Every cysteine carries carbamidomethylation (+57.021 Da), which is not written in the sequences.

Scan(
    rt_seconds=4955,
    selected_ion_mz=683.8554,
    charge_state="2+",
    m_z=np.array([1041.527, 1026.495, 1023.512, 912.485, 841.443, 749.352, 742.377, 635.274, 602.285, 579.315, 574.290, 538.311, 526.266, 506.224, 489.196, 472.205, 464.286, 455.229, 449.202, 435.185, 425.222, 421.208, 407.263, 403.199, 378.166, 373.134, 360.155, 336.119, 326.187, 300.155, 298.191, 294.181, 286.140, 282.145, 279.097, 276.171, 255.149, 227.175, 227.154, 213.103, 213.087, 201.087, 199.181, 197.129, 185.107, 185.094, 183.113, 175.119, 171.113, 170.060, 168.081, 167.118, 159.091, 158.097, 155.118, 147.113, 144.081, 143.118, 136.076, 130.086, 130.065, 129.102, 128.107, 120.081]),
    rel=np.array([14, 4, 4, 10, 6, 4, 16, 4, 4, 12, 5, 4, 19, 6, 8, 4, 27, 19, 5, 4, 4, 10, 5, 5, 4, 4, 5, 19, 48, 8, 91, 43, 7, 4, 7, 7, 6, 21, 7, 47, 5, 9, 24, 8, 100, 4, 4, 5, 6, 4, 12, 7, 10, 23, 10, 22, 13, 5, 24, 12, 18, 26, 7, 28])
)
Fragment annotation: 120.081 F immonium | 129.102 y1-H2O | 130.086 y1-NH3 | 136.076 Y immonium | 143.118 internal-AV-CO | 147.113 y1 | 159.091 W immonium | 171.113 internal-AV | 201.087 internal-EA | 276.171 y2-H2O | 279.097 internal-YD | 282.145 internal-EAV-H2O | 286.140 internal-DGI | 294.181 y2 | 298.191 a2 | 300.155 internal-EAV | 326.187 b2 | 336.119 internal-YDG | 378.166 internal-VYD | 407.263 y3 | 435.185 internal-VYDG | 449.202 internal-AVYD | 455.229 b3 | 464.286 y4 | 526.266 b4 | 579.315 y5 | 742.377 y6 | 841.443 y7 | 912.485 y8 | 1023.512 y9-H2O | 1041.527 y9
Match: (+26.02)-IWEAVYDGIFK (probable, 85%)
Theoretical neutral mass: 1365.6969 Da; Explained intensity: 57%; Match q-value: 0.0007; Protein's organism: Treponema denticola; Observed mass: 1365.696 Da; Residues whose order the peaks leave open: I1-W2

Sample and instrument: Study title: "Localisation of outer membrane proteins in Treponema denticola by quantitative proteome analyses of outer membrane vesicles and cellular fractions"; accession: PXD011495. The sample derives from Treponema denticola ATCC 35405. Experimental condition: strain: ATCC 35405. Peptides were generated by digestion with trypsin. Instrument = Q Exactive.